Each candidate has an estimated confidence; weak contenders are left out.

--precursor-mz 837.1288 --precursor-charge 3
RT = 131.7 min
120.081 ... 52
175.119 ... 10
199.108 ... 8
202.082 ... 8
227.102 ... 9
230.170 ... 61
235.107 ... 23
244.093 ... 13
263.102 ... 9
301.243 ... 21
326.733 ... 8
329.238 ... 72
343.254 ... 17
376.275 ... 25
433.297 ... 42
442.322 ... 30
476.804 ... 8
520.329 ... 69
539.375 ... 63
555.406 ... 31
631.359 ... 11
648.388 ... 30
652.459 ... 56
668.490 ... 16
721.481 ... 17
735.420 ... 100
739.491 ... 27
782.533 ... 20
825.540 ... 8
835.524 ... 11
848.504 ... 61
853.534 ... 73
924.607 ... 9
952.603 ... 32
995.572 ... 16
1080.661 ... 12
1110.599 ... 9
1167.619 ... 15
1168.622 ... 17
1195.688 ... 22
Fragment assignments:
735.420: y5
853.534: b6
329.238: b1
520.329: y3
539.375: b3
848.504: y6
230.170: tag ion
652.459: b4
120.081: immonium F
433.297: y2
952.603: b7
648.388: y4
739.491: b5
376.275: y1
235.107: internal DF-CO
1195.688: b9
301.243: a1
721.481: b5-H2O
1168.622: y9 isotope
995.572: y7
1167.619: y9
244.093: internal QD
1080.661: b8
631.359: y4-NH3
835.524: b6-H2O
924.607: a7
263.102: internal DF
1110.599: y8
202.082: internal SN
825.540: a6
Candidate: (tmt)-VPLLSNVQDFGDFLSQSGK(tmt)
Est. probability: 0.99
Chemical formula: C108[13C]8H183N25[15N]2O34
Calculated monoisotopic mass: 2508.3630 Da
Bonds covered: 17 of 18
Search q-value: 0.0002
Taxon: Drosophila melanogaster

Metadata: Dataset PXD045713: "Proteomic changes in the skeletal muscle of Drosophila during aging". Taxonomy: Drosophila melanogaster. Digested with trypsin. Instrument and fragmentation method: Orbitrap Fusion, HCD.